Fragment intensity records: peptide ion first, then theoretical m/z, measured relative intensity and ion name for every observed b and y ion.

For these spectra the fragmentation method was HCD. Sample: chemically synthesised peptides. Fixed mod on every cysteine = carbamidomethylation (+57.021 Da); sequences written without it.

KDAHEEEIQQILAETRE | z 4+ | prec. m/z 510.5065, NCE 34
* 148.0604 -> 3 "y_1"
* 244.1292 -> 1 "b_2"
* 291.1375 -> 1 "b_5²⁺"
* 303.1481 -> 2 "y_5²⁺"
* 304.1616 -> 1 "y_2"
* 315.1663 -> 1 "b_3"
* 355.6588 -> 1 "b_6²⁺"
* 359.6901 -> 3 "y_6²⁺"
* 360.8367 -> 5 "b_9³⁺"
* 403.5229 -> 3 "b_10³⁺"
* 405.2092 -> 25 "y_3"
* 416.2322 -> 1 "y_7²⁺"
* 420.1801 -> 17 "b_7²⁺"
* 441.2176 -> 1 "b_11³⁺"
* 452.2252 -> 3 "b_4"
* 476.7222 -> 33 "b_8²⁺"
* 534.2518 -> 22 "y_4"
* 540.7515 -> 52 "b_9²⁺"
* 581.2678 -> 2 "b_5"
* 604.7808 -> 45 "b_10²⁺"
* 605.2889 -> 100 "y_5"
* 661.3228 -> 6 "b_11²⁺"
* 710.3104 -> 2 "b_6"
* 718.3730 -> 58 "y_6"
* 753.3834 -> 1 "b_13²⁺"
* 831.4570 -> 5 "y_7"
* 839.3530 -> 9 "b_7"
* 952.4371 -> 8 "b_8"
* 959.5156 -> 1 "y_8"
* 1080.4956 -> 5 "b_9"
* 1208.5542 -> 1 "b_10"

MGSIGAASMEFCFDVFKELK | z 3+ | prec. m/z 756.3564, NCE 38
* 147.1128 -> 53 "y_1"
* 189.0692 -> 74 "b_2"
* 260.1969 -> 36 "y_2"
* 276.1013 -> 100 "b_3"
* 389.2395 -> 24 "y_3"
* 517.3344 -> 44 "y_4"
* 664.4028 -> 50 "y_5"
* 666.8365 -> 25 "y_10²⁺"
* 763.4713 -> 21 "y_6"
* 878.4982 -> 21 "y_7"
* 1025.5667 -> 36 "y_8"
* 1185.5973 -> 41 "y_9"
* 1332.6656 -> 53 "y_10"
* 1461.7083 -> 13 "y_11"

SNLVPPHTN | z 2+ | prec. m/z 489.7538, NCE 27
* 133.0608 -> 2 "y_1"
* 202.0822 -> 47 "b_2"
* 283.1401 -> 3 "y_5²⁺"
* 315.1663 -> 52 "b_3"
* 371.1674 -> 8 "y_3"
* 414.2347 -> 7 "b_4"
* 468.2201 -> 7 "y_4"
* 565.2729 -> 100 "y_5"
* 664.3413 -> 15 "y_6"
* 777.4254 -> 3 "y_7"